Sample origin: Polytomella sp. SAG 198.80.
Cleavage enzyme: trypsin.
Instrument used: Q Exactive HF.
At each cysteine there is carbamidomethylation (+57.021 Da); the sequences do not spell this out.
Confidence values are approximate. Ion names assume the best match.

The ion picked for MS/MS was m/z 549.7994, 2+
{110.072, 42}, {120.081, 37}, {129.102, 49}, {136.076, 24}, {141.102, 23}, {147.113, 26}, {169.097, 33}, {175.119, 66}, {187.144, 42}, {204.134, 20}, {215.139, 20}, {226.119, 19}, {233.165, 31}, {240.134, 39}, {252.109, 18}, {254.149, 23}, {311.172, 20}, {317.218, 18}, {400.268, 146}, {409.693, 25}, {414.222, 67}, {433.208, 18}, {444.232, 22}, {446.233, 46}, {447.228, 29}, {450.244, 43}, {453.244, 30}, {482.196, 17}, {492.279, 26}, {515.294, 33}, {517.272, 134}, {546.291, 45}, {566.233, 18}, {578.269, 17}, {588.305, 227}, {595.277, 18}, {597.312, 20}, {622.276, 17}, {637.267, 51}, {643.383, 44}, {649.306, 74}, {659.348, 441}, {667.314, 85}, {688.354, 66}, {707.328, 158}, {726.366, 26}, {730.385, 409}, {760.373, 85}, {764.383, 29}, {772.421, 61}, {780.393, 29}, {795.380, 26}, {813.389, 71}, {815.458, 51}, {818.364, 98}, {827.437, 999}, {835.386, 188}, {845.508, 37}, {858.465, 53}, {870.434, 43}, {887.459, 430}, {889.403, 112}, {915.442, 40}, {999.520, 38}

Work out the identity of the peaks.
m/z 175.119: y1
m/z 446.233: y4
m/z 517.272: y5
m/z 588.305: y6
m/z 659.348: y7
m/z 730.385: y8
m/z 827.437: y9
m/z 414.222: y9²⁺
m/z 254.149: b3-H2O
m/z 141.102: internal-PA-CO
m/z 169.097: internal-PA
m/z 187.144: internal-TL-CO
m/z 215.139: internal-TL
m/z 240.134: internal-PAA
m/z 311.172: internal-PAAA
m/z 453.244: internal-PAAAAA

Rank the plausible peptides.
GTLPAAAAAAER [very high]

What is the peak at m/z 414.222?
It is y9²⁺ at m/z 414.222: the last 9 residues (PAAAAAAER), charge 2+.

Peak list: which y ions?
y1, y4, y5, y6, y7, y8 and y9.